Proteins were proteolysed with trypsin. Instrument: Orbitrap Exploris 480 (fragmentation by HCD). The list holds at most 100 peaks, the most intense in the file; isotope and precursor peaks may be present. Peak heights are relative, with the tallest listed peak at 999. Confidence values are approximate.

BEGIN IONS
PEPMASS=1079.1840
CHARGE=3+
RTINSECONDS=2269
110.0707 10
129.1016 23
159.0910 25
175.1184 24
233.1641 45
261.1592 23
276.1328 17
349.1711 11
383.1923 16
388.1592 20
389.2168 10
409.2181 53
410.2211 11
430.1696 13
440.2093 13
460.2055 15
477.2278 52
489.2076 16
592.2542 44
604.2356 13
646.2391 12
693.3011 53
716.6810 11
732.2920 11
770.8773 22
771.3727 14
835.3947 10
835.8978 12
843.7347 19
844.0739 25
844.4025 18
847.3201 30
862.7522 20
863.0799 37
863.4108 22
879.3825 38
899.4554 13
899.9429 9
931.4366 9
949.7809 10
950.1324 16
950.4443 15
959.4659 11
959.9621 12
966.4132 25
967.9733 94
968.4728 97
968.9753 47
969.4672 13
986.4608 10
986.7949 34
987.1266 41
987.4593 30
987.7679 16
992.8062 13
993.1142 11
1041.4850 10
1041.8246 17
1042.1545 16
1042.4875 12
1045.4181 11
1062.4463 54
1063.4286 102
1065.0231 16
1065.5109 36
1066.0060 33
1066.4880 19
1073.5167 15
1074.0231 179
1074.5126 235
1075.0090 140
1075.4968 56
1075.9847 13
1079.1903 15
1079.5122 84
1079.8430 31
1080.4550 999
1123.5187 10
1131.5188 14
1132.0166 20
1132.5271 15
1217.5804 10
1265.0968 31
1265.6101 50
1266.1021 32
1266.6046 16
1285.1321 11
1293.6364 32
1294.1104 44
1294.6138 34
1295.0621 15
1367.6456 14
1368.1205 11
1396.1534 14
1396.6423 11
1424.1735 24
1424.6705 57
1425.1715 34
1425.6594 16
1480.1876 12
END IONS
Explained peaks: 175.1184 y1, 409.2181 y3, 770.8773 y13++, 835.3947 y14++, 967.9733 y16++, 1074.0231 y18++, 1131.5188 y19++, 1265.0968 y22++, 1424.1735 y26++, 949.7809 y26+++, 261.1592 b2, 389.2168 b3, 1041.4850 b20++, 959.4659 y16-NH3++, 1065.5109 y18-NH3++, 233.1641 a2, 1073.5167 parent-NH3+++, 1079.1903 parent+++, 383.1923 internal-PGLD, 110.0707 imm(H), 410.2211 y3 isotope, 771.3727 y13++ isotope, 835.8978 y14++ isotope, 959.9621 y16-NH3++ isotope, 968.4728 y16++ isotope, 968.9753 y16++ 2nd isotope, 1066.0060 y18-NH3++ isotope, 1132.0166 y19++ isotope, 1132.5271 y19++ 2nd isotope, 1424.6705 y26++ isotope, 1425.1715 y26++ 2nd isotope
Peptide candidates:
- IFQGGFGPGLDPDHKEGQNSYPTRLDFSR: 99%
Mods: none; Elemental formula: C144H211N41O45; Monoisotopic mass: 3234.5483 Da; Precursor error: -5.6 ppm; Matched intensity: 25%; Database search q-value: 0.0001; Residues the ladder does not order: I1-F2, G4-G7, P8-L10, P12-D13, H14-K15, G17-S20, Y21-D26, F27-S28